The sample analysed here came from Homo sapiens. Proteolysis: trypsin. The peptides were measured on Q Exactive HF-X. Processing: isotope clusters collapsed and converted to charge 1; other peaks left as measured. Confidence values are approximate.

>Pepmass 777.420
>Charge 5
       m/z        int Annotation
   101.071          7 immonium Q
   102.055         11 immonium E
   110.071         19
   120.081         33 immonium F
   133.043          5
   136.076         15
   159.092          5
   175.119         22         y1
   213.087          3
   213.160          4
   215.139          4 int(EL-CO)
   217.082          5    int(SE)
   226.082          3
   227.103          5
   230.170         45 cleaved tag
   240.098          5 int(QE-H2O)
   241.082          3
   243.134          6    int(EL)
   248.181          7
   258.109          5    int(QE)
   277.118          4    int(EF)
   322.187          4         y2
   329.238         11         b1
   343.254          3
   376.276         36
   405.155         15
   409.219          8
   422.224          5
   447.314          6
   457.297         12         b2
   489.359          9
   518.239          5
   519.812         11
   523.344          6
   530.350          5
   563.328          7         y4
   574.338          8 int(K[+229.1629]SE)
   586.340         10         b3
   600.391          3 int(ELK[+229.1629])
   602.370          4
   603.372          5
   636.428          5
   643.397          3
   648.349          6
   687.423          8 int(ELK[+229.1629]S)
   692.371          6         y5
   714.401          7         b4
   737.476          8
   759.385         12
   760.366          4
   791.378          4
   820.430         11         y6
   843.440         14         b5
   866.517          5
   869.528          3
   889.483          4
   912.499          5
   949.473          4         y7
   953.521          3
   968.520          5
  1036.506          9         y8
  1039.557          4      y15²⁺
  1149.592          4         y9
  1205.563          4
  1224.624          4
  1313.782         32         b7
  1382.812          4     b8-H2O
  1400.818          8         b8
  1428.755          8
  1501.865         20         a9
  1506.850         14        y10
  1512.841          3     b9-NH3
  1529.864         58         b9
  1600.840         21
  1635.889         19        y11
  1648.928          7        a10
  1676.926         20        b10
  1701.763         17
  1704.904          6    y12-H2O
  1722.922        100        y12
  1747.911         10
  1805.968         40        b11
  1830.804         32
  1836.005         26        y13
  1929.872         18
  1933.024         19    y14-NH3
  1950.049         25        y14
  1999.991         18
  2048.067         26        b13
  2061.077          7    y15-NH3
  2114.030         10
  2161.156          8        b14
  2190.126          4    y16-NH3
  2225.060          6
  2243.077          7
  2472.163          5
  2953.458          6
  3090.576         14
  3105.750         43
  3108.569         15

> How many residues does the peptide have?
Residue count: 26.

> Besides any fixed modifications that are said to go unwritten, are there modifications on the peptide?
Yes, as follows: a TMT 6/10/11-plex tag on the N-terminus, a TMT 6/10/11-plex tag on K7 and a TMT 6/10/11-plex tag on K17.

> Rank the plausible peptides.
  [+229.1629]-VQEQELK[+229.1629]SEFEQNLSEK[+229.1629]LSEQELQFR | high, 99%

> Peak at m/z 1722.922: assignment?
m/z 1722.922 corresponds to y12, i.e. the last 12 residues (SEKLSEQELQFR), charge 1+.

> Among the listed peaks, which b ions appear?
b1, b2, b3, b4, b5, b7, b8, b9, b10, b11, b13 and b14.

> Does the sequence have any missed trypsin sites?
2, C-terminal to K7 and K17.

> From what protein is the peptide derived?
MICOS complex subunit MIC60 (IMMT, Q16891), residues 500 to 525.